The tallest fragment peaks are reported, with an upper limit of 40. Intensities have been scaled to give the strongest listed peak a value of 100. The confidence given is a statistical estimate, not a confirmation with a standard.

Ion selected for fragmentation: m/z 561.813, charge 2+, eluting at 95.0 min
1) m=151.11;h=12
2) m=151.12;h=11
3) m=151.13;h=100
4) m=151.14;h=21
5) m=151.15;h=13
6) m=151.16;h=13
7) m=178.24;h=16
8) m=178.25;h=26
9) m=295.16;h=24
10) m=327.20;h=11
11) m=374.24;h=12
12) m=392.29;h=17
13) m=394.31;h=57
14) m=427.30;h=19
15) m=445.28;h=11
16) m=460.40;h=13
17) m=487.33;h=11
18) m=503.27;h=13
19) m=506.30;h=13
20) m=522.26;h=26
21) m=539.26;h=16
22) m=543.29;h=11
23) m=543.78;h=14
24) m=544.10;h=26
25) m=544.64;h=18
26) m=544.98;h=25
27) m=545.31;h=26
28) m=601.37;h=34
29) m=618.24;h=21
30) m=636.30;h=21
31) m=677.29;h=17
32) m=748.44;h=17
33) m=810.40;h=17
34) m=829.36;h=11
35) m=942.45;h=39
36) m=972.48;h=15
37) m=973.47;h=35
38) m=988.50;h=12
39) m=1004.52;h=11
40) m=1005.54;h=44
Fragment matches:
- 522.26: y4
- 636.30: y5
- 374.24: b3
- 487.33: b4
- 601.37: b5
- 748.44: b6
- 1005.54: b8
Proposed sequence: LLFLNFEQV
Posterior probability: 99%
Runners-up: n/a
Modified residues: none; Calculated monoisotopic mass: 1121.6121 Da; Share of listed intensity explained: 19%; Bonds covered: 5 of 8; Protein match: Phosphatidylserine synthase 1 (PTDSS1, P48651); Species: Homo sapiens; Measured neutral mass: 1121.611 Da; Residues the ladder does not order: L1-F3, E7-Q8

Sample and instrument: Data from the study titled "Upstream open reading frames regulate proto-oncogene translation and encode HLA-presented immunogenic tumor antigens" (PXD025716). Taxonomy: Homo sapiens. Experimental condition: material: CD34-enriched hematopoietic progenitor cells from mobilized blood; clinical group: benign (no hematological malignancy); extract: HLA class I peptides (W6/32 immunoaffinity); method: nano-LC-MS/MS, Orbitrap Fusion Lumos, CID, positive. Prep note: protease digestion skipped. Fragmented by CID.